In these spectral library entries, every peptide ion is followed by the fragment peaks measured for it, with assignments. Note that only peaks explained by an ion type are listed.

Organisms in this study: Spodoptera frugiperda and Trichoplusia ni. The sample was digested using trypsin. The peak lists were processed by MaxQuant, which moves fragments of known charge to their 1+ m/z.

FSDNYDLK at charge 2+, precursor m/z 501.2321
{120.081, 1000} [imm F]  {129.102, 107} [y1-H2O+]  {130.086, 54} [y1-NH3+]  {136.075, 48} [imm Y]  {147.112, 107} [y1+]
{203.066, 14} [int(SD)]  {207.112, 137} [a2+]  {230.077, 57} [int(DN)]  {235.107, 29} [b2+]  {242.186, 18} [y2-H2O+]
{260.196, 147} [y2+]  {278.113, 28} [int(NY)]  {279.095, 13} [int(YD)]  {317.109, 29} [int(SDN)]  {375.223, 59} [y3+]
{393.139, 42} [int(DNY)]  {508.167, 37} [int(DNYD)]  {538.287, 29} [y4+]  {652.329, 51} [y5+]  {767.355, 52} [y6+]
{854.386, 116} [y7+]
Conf.: 0.99

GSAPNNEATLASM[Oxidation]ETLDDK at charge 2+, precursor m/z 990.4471
{129.102, 388} [y1-H2O+]  {130.086, 263} [y1-NH3+]  {147.113, 552} [y1+]  {198.087, 305} [b3-H2O+]  {262.140, 754} [y2+]
{326.145, 588} [int(PNN)]  {377.167, 649} [y3+]  {455.189, 741} [int(PNNE)]  {490.251, 370} [y4+]  {524.211, 287} [b6-NH3+]
{526.226, 433} [int(PNNEA)]  {591.300, 546} [y5+]  {653.251, 275} [b7-NH3+]  {720.340, 236} [y6+]  {803.377, 219} [y7-CH4SO+]
{890.405, 589} [y8-CH4SO+]  {954.410, 708} [y8+]  {961.446, 855} [y9-CH4SO+]  {1025.444, 1000} [y9+]  {1074.531, 453} [y10-CH4SO+]
{1138.529, 416} [y10+]  {1175.580, 589} [y11-CH4SO+]  {1239.576, 670} [y11+]  {1246.615, 716} [y12-CH4SO+]  {1310.612, 545} [y12+]
Conf.: 0.99

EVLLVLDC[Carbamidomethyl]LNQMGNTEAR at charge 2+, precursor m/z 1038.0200
{175.119, 377} [y1+]  {185.164, 132} [int(VL-CO)]  {199.181, 112} [int(LL-CO)]  {201.124, 300} [a2+]  {211.107, 89} [b2-H2O+]
{213.160, 182} [int(VL)]  {227.175, 232} [int(LL)]  {229.118, 722} [b2+]  {246.156, 248} [y2+]  {324.191, 286} [b3-H2O+]
{326.243, 163} [int(VLL)]  {328.188, 117} [int(VLD)]  {342.202, 1000} [b3+]  {427.291, 120} [a4+]  {437.278, 156} [b4-H2O+]
{441.269, 141} [int(LVLD)]  {455.286, 450} [b4+]  {554.355, 108} [b5+]  {647.311, 358} [y6+]  {778.350, 275} [y7+]
{906.408, 139} [y8+]  {1020.451, 428} [y9+]  {1133.538, 215} [y10+]  {1293.567, 533} [y11+]  {1408.593, 642} [y12+]
{1504.663, 80} [y13-NH3+]  {1521.680, 860} [y13+]  {1620.753, 336} [y14+]
Conf.: 0.99

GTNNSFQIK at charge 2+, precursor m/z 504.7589
{120.081, 683} [imm F]  {129.102, 1000} [y1-H2O+]  {130.087, 594} [y1-NH3+]  {131.082, 447} [a2+]  {141.066, 302} [b2-H2O+]
{147.113, 885} [y1+]  {159.077, 334} [b2+]  {260.197, 365} [y2+]  {371.228, 163} [y3-NH3+]  {535.326, 214} [y4+]
{622.359, 242} [y5+]  {736.401, 162} [y6+]  {850.443, 246} [y7+]
Conf.: 0.99